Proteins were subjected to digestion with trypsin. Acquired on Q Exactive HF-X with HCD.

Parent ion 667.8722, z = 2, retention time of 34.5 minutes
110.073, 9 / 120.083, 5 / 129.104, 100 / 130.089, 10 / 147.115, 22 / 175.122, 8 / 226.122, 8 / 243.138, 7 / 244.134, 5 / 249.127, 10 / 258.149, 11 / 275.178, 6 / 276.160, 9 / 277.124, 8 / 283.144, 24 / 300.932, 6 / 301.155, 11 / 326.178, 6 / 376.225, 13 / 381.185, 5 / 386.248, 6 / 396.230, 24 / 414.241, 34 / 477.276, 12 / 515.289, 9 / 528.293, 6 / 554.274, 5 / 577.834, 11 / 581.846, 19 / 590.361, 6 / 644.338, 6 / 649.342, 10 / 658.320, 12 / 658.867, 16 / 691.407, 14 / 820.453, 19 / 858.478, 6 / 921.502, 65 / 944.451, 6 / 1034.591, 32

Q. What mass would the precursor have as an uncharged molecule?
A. Applying (m/z − 1.00728) × 2 yields 1333.730 Da.

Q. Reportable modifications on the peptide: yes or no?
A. No modifications to list.

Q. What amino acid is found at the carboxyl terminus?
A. K, lysine.

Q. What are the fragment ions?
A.
147.12 y1 +K
275.18 y2 +Q
376.23 y3 +T
477.28 y4 +T
590.36 y5 +L
691.41 y6 +T
820.45 y7 +E
921.50 y8 +T
1034.59 y9 +L
581.85 y10^2 +K
301.16 b3 +GDK
414.24 b4 +L
515.29 b5 +T
644.34 b6 +E
858.48 b8 +TL
129.10 y1-H2O
130.09 y1-NH3
258.15 y2-NH3
283.14 b3-H2O
396.23 b4-H2O
386.25 a4
658.87 precursor-H2O^2
244.13 DK internal

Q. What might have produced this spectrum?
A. GDKLTETLTTQK (confidence 99%)

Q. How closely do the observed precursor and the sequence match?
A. Since the calculated m/z is 667.8617, the error works out to +15.7 ppm.

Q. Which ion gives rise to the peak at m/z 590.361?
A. The peak at m/z 590.361 is the ion y5, which here means the last 5 residues (LTTQK), charge 1+.

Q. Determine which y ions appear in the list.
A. y1, y2, y3, y4, y5, y6, y7, y8, y9 and y10.

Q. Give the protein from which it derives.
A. serine-type D-Ala-D-Ala carboxypeptidase (dacA, A0A2X0SB16, Brochothrix thermosphacta), residues 331 to 342; number of other genes with the same peptide: 1.